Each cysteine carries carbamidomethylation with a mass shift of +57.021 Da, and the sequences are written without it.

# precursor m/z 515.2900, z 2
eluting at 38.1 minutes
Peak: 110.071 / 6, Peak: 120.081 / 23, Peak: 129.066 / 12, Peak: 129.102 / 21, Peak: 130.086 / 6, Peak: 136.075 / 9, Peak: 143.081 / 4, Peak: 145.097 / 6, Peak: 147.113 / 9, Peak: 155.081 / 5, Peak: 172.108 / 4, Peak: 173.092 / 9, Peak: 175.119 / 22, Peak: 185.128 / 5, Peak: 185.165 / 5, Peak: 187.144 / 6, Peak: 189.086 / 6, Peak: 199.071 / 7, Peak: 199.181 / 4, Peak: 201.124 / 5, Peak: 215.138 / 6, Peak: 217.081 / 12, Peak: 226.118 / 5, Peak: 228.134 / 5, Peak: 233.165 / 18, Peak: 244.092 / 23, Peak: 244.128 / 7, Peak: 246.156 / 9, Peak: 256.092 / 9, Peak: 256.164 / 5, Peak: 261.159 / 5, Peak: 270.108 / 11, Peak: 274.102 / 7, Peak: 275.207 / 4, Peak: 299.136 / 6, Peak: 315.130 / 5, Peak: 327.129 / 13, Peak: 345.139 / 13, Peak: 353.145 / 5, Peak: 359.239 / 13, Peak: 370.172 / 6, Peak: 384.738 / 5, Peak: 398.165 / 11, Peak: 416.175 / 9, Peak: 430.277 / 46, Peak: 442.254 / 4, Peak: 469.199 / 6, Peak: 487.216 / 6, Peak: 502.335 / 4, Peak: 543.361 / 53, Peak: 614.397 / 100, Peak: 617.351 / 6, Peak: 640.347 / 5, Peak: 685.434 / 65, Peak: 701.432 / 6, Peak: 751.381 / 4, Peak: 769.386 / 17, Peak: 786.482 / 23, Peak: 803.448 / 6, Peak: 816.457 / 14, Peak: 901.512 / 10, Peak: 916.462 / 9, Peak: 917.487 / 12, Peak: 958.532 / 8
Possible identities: {"AGDTAALALAR": 0.99}
Mods: none
Elemental formula: C43H76N14O15
Calculated monoisotopic mass: 1028.5615 Da
Bonds covered: 10 of 10
Protein match: NLR family member X1 (NLRX1, Q86UT6)
Observed mass: 1028.565 Da
Stretches of unproven order: none
Labelled peaks: b2 at 129.07, AA internal at 143.08, TA-CO internal at 145.10, TA-H2O internal at 155.08, TA internal at 173.09, y1 at 175.12, AL internal at 185.13, DT-CO internal at 189.09, DT-H2O internal at 199.07, DT internal at 217.08, TAA-H2O internal at 226.12, b3 at 244.09, TAA internal at 244.13, y2 at 246.16, GDT-H2O internal at 256.09, AAL internal at 256.16, GDT internal at 274.10, b4-H2O at 327.13, b4 at 345.14, y3 at 359.24, y8-H2O++ at 384.74, b5-H2O at 398.17, b5 at 416.18, y4 at 430.28, y9-H2O++ at 442.25, b6-H2O at 469.20, b6 at 487.22, y5 at 543.36, y6 at 614.40, y7 at 685.43, y8 at 786.48, y9 at 901.51, y10 at 958.53

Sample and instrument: This sample is of Homo sapiens origin. Fragmentation type: HCD.